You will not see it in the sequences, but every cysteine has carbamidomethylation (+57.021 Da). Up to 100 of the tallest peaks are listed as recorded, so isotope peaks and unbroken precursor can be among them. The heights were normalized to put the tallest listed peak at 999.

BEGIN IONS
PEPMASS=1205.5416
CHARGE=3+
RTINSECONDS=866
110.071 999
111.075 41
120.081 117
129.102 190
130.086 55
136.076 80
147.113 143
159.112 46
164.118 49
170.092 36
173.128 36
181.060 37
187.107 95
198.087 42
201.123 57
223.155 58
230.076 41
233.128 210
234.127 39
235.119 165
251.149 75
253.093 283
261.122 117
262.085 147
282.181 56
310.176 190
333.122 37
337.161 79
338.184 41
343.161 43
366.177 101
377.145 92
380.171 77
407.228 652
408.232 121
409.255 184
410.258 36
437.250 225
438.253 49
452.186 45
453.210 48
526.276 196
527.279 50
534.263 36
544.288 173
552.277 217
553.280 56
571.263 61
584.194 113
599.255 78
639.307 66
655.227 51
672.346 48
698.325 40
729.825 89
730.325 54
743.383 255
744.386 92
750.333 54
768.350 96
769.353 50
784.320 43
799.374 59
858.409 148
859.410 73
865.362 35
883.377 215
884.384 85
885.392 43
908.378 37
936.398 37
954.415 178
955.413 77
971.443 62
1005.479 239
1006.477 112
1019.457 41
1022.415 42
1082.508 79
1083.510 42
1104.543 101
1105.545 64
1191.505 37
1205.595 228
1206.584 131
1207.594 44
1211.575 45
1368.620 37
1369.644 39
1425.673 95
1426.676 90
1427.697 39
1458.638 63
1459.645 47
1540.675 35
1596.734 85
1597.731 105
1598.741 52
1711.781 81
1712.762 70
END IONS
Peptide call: VSIHDSEDAKFNDINM(+15.99)ANGN(+0.98)GYTVFDAQHPYK, 60%; else VSIHDSEDAKFNDINM(+15.99)AN(+0.98)GNGYTVFDAQHPYK, 30%
Annotation for the first candidate: 110.071 = H immonium; 407.228 = y3; 253.093 = HD internal; 743.383 = y6; 1005.479 = y8; 437.250 = b4; 552.277 = b5; 883.377 = b8; 233.128 = PY-CO internal; 526.276 = y4-H2O; 310.176 = y2; 129.102 = y1-H2O; 409.255 = a4; 954.415 = b9; 544.288 = y4; 235.119 = HP internal; 858.409 = y7; 262.085 = NM(+15.99) internal; 147.113 = y1; 408.232 = y3 13C; 261.122 = PY internal; 120.081 = F immonium; 1006.477 = y8 13C; 1597.731 = y14; 1104.543 = y9; 366.177 = IHD internal; 768.350 = b7; 187.107 = b2; 1425.673 = y12; 377.145 = FND internal; 744.386 = y6 13C; 1426.676 = y12 13C; 729.825 = b13²⁺; 884.384 = b8 13C; 1711.781 = y15; 136.076 = Y immonium; 1082.508 = b10; 337.161 = AQH internal; 955.413 = b9 13C; 251.149 = IH internal; 859.410 = y7 13C; 639.307 = b6; 1105.545 = y9 13C; 1458.638 = b13; 799.374 = y14²⁺; 223.155 = IH-CO internal; 201.123 = SI internal; 553.280 = b5 13C; 282.181 = b3-H2O; 130.086 = y1-NH3; 730.325 = b13²⁺ 13C; 1598.741 = y14 13C; 527.279 = y4-H2O 13C; 769.353 = b7 13C; 438.253 = b4 13C; 672.346 = y5; 453.210 = SIHD internal; 1459.645 = b13 13C; 159.112 = a2; 452.186 = DAQH internal; 1211.575 = b11-H2O; 885.392 = b8 13C2; 343.161 = NDI internal; 1083.510 = b10 13C; 111.075 = H immonium 13C; 230.076 = ND internal; 338.184 = SIH internal; 333.122 = NM(+15.99)A internal; 936.398 = b9-H2O; 173.128 = SI-CO internal; 534.263 = b5-H2O; 410.258 = a4 13C; 865.362 = b8-H2O

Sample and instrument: Digestion: trypsin. Recorded on Q Exactive.